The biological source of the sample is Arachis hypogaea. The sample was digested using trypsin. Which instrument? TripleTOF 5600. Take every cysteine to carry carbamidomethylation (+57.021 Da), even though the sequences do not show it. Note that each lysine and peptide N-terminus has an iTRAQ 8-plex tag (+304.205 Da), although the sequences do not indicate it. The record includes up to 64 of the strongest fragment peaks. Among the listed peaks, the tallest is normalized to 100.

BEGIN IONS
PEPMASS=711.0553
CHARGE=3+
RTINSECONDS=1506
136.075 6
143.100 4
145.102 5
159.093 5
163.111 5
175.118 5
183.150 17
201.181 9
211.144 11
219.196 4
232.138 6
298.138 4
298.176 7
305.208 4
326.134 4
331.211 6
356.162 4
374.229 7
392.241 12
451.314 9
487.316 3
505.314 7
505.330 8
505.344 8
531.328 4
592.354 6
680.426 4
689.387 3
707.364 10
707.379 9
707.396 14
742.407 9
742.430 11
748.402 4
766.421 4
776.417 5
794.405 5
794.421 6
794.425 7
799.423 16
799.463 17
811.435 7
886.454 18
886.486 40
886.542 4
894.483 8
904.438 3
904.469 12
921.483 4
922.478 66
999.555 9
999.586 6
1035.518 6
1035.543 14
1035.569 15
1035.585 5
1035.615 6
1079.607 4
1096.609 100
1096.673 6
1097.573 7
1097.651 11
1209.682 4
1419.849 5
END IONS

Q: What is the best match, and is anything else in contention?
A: SISDSQIPLSGPNSIVGR
Chance of being right: 99%
Could also be: nothing close

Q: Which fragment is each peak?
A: 175.118: y1, 183.150: int(IP-CO), 211.144: int(IP), 232.138: y2, 298.176: int(PLS), 331.211: y3, 392.241: b1, 487.316: b2-H2O, 505.330: b2, 531.328: y5, 592.354: b3, 689.387: b4-H2O, 707.396: b4, 742.430: y7, 766.421: a5, 776.417: b5-H2O, 794.421: b5, 886.486: y9, 894.483: a6, 904.469: b6-H2O, 922.478: b6, 999.555: y10, 1035.569: b7, 1096.609: y11, 1209.682: y12